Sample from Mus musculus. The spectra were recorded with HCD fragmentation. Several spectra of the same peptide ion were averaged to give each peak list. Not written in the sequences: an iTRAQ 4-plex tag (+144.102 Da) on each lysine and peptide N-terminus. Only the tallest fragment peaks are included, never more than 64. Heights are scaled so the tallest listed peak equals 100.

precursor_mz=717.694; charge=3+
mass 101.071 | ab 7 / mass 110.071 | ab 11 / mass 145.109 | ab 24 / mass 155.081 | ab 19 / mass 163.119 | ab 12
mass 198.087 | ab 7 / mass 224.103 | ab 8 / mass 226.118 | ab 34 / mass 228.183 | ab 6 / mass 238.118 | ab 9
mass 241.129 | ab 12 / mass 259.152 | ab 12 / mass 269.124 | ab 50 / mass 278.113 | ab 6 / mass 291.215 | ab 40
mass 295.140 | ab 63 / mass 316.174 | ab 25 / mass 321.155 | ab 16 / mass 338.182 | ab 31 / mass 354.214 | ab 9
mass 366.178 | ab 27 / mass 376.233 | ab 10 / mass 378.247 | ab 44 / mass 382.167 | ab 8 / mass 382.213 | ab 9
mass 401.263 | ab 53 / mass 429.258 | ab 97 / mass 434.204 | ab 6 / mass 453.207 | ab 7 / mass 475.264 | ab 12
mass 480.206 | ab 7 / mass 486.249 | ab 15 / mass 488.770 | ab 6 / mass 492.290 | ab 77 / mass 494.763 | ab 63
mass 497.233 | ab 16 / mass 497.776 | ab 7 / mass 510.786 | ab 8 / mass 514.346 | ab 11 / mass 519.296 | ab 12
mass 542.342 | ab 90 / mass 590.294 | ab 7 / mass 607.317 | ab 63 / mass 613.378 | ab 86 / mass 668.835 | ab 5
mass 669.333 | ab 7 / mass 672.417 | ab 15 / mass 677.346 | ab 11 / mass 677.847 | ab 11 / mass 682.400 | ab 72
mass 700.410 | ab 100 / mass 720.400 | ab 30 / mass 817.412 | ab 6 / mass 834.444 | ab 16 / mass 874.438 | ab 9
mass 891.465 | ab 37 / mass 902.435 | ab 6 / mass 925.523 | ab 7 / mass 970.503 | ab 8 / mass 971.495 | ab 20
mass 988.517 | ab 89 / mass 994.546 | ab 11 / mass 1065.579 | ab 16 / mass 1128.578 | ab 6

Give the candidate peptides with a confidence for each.
NGILASPQS(ph)APGNLDNSK
Probability correct: 90%
Also possible: NGILAS(ph)PQSAPGNLDNSK (5%)
These differ only in where the modification sits.

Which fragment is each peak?
immonium Q at 101.071 | tag ion at 145.109 | int. PG at 155.081 | int. PQ at 226.118 | b1 at 259.152 | int. PGN at 269.124 | y1 at 291.215 | b2 at 316.174 | y2 at 378.247 | int. PGNL at 382.213 | a3 at 401.263 | b3 at 429.258 | y3-17 at 475.264 | y8-17^2 at 486.249 | y3 at 492.290 | y8^2 at 494.763 | int. PGNLD at 497.233 | a4 at 514.346 | b4 at 542.342 | y4-17 at 590.294 | y4 at 607.317 | b5 at 613.378 | a6 at 672.417 | y12-98^2 at 677.346 | y12-98^2 13C at 677.847 | b6-18 at 682.400 | b6 at 700.410 | y5 at 720.400 | y6-17 at 817.412 | y6 at 834.444 | y7-17 at 874.438 | y7 at 891.465 | b8 at 925.523 | y8-18 at 970.503 | y8-17 at 971.495 | y8 at 988.517 | b9-98 at 994.546 | b10-98 at 1065.579 | y10-98 at 1128.578

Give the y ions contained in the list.
y1, y2, y3, y4, y5, y6, y7 and y8.

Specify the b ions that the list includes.
b1, b2, b3, b4, b5, b6 and b8.

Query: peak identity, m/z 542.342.
That's b4 at m/z 542.342, in other words the first 4 residues (NGIL), charge 1+.